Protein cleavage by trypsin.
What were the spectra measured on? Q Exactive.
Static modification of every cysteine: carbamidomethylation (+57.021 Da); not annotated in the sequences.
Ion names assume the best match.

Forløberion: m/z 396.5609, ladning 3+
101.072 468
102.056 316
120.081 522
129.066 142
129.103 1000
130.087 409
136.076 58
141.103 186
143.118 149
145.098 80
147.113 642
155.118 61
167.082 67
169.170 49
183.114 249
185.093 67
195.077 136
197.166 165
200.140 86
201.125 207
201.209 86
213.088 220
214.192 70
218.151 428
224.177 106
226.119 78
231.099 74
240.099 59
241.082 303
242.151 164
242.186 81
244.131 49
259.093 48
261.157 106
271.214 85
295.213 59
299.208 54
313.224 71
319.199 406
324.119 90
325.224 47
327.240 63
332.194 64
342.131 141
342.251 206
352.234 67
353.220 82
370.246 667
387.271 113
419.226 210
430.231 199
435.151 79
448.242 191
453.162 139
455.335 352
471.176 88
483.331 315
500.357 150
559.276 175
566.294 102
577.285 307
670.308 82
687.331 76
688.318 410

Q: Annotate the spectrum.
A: y_1 +K (147.113), y_2 +A (218.151), y_3 +T (319.199), y_4 +E (448.242), y_5 +E (577.285), b_2 +KL (242.186), b_3 +A (313.224), b_4 +G (370.246), b_5 +I (483.331), y_1-H2O (129.103), y_1-NH3 (130.087), y_2-H2O (200.140), y_2-NH3 (201.125), y_4-H2O (430.231), y_5-H2O (559.276), y_6-H2O (687.331), y_6-NH3 (688.318), b_2-H2O (224.177), b_3-H2O (295.213), b_4-H2O (352.234), b_4-NH3 (353.220), a_2 (214.192), a_4 (342.251), a_5 (455.335), int. AG (129.066), int. ET-H2O (213.088), int. ET (231.099), int. EE-H2O (241.082), int. IQ (242.151), int. EE (259.093), immonium Q (101.072), immonium E (102.056)

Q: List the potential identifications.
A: KLAGIQEETAK
Probability correct: 99%

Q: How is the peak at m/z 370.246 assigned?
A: The signal at m/z 370.246 is annotated b_4: the first 4 residues (KLAG), charge 1+.

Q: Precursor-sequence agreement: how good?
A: Expected m/z 396.5592; deviation +4.3 ppm.